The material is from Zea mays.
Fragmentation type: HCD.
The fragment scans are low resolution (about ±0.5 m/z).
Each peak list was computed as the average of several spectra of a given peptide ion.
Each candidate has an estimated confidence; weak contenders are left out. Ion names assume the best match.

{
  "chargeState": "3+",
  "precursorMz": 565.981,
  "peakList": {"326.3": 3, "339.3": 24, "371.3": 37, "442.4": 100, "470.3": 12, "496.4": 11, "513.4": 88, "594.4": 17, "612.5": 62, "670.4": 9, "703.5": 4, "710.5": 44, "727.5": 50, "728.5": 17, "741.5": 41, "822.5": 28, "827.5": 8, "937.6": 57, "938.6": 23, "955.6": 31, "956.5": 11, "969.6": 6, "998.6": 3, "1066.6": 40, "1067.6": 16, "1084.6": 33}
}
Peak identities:
b3-H2O 339.3
y7^2 371.3
y4 442.4
b4-NH3 or y5-NH3 496.4
y5 513.4
b5-H2O or y6-H2O 594.4
y6 612.5
y12^2 670.4
b6 727.5
b6 isotope 728.5
y7 741.5
b7-H2O 822.5
b8-H2O 937.6
b8-H2O isotope 938.6
b8 955.6
b8 isotope 956.5
y9 969.6
b9-H2O 1066.6
b9-H2O isotope 1067.6
b9 or y10 1084.6
Leading candidate: EQVRVDIDEVAPVVK
Chance of being right: 0.99
Theoretical neutral mass: 1694.9203 Da; Matched intensity: 90%; Backbone bonds with an ion: 6 of 14